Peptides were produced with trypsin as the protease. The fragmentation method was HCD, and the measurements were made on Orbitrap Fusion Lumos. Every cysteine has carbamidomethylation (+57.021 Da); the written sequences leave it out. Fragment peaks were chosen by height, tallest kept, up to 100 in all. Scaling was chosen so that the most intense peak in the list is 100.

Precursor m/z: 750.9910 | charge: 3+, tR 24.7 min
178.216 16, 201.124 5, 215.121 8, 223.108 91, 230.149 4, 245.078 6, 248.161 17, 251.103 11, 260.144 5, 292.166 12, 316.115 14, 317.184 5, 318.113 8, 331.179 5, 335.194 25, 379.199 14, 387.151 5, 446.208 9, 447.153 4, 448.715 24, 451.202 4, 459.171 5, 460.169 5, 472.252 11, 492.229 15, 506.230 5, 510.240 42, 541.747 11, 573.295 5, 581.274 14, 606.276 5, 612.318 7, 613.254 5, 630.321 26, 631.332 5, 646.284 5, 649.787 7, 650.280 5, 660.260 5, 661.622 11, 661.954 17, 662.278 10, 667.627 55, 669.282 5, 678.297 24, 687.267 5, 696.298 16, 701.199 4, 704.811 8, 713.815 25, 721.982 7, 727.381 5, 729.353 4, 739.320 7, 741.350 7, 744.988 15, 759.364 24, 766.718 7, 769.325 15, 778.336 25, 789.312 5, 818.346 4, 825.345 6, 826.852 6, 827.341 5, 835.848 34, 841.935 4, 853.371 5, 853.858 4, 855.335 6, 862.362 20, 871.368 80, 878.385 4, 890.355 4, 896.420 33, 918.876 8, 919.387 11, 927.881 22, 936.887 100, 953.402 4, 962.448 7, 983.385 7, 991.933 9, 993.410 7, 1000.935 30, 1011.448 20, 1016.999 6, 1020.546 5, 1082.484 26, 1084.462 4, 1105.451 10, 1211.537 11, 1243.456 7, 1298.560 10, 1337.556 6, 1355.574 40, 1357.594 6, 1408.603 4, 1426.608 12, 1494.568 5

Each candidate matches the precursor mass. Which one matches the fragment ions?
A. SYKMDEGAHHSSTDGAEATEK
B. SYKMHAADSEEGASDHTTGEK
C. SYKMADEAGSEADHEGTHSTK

Option C, SYKMADEAGSEADHEGTHSTK. Count the b and y ions that match: 7 for A, 7 for B and 33 for C.

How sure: 99%
Fragment ions:
y18(2+) 936.887
a2 223.108
y17(2+) 871.368
y19(3+) 667.627
b4 510.240
y13 1355.574
y16(2+) 835.848
y8 896.420
y19(2+) 1000.935
y10 1082.484
y6 630.321
y3 335.194
y14(2+) 713.815
y15(2+) 778.336
y13(2+) 678.297
y8(2+) 448.715
y7 759.364
y18-H2O(2+) 927.881
y9 1011.448
y17-H2O(2+) 862.362
y2 248.161
b6 696.298
parent-H2O(3+) 744.988
y15-H2O(2+) 769.325
b4-H2O 492.229
int(ADE) 316.115
b3 379.199
b5 581.274
y14 1426.608
int(YK) 292.166
y11 1211.537
y4 472.252
y10(2+) 541.747
b2 251.103
y12 1298.560
y19-H2O(2+) 991.933
int(KMAD) 446.208
y14-H2O(2+) 704.811
int(MAD) 318.113
y7-H2O 741.350
y6-H2O 612.318
y12(2+) 649.787
b19-H2O(2+) 993.410
y20(3+) 721.982
int(DE) 245.078
b7 825.345
y16-H2O(2+) 826.852
y9(2+) 506.230
y5 573.295
y3-H2O 317.184
int(KM) 260.144
y11(2+) 606.276
int(KMA) 331.179
int(ADEA) 387.151
y16-NH3(2+) 827.341
y2-H2O 230.149
b17(2+) 890.355
b9 953.402
int(MADE) 447.153
y14-H2O 1408.603